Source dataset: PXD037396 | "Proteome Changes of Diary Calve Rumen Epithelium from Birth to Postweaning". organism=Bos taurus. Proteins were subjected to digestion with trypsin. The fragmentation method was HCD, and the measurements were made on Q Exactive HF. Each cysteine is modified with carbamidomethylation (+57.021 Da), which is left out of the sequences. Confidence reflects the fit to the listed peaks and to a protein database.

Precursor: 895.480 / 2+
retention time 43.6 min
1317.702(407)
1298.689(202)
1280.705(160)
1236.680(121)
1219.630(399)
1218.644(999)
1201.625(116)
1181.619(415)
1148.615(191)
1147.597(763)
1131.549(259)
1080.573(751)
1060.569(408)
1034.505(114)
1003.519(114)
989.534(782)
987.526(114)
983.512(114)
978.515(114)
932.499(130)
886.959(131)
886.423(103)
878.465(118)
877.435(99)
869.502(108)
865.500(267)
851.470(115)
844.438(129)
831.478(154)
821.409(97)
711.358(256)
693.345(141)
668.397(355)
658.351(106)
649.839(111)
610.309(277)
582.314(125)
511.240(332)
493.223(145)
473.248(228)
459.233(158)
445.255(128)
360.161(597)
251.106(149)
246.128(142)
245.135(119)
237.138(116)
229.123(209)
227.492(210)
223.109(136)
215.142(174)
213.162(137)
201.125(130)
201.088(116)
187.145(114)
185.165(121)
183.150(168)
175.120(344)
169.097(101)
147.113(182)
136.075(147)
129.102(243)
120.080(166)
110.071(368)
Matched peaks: 1218.64 = y14, 989.53 = y11, 1147.60 = y13, 360.16 = b3, 1060.57 = y12, 1317.70 = y15, 175.12 = y1, 473.25 = b4, 229.12 = b2, 831.48 = y9, 886.96 = parent-NH3^2, 201.13 = a2, 932.50 = y10, 1201.63 = y14-NH3
Peptide matches:
#1 LDMLVASAGTGGTITGVAR, very strong, 99%
Modified residues: none; Chemical formula: C75H132N22O26S; Monoisotopic mass: 1788.9404 Da; Share of listed intensity explained: 37%; Bonds covered: 10 of 18; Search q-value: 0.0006; Source protein: Cystathionine beta-synthase (CBS, A0A3Q1LSY7); Protein positions: 275-293; Measured neutral mass: 1788.945 Da; Residues the ladder does not order: L1-D2, G11-A18